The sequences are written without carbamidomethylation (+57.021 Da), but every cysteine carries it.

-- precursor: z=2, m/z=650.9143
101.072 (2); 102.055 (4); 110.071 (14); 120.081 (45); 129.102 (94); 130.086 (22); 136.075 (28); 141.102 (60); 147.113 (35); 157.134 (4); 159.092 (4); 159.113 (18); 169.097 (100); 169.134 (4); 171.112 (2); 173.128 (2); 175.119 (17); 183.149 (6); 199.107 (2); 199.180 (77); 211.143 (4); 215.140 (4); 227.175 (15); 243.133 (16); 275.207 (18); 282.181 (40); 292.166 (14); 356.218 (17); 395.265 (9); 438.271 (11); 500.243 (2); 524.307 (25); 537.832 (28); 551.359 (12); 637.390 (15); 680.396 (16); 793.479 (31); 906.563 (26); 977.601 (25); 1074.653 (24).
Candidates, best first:
1) LIPAILELYKK [99%]
Formula: C64H109N13O15; Monoisotopic mass: 1299.8166 Da; Mass error: -2.0 ppm; Intensity explained: 87%; Backbone bonds with an ion: 9 of 10
Annotation:
m/z 147.113: y1
m/z 275.207: y2
m/z 438.271: y3
m/z 551.359: y4
m/z 680.396: y5
m/z 793.479: y6
m/z 906.563: y7
m/z 977.601: y8
m/z 1074.653: y9
m/z 537.832: y9++
m/z 227.175: b2
m/z 395.265: b4
m/z 129.102: y1-H2O
m/z 130.086: y1-NH3
m/z 199.180: a2
m/z 141.102: int PA-CO
m/z 169.097: int PA
m/z 183.149: int IP-CO
m/z 211.143: int IP
m/z 215.140: int LE-CO
m/z 243.133: int LE
m/z 282.181: int IPA
m/z 292.166: int YK
m/z 356.218: int ILE
m/z 524.307: int PAILE
m/z 637.390: int PAILEL
m/z 102.055: imm. E
m/z 136.075: imm. Y

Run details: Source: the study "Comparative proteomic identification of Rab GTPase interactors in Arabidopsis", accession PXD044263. organism=Arabidopsis thaliana. The peptides come from proteins digested with trypsin. Which instrument? Q Exactive.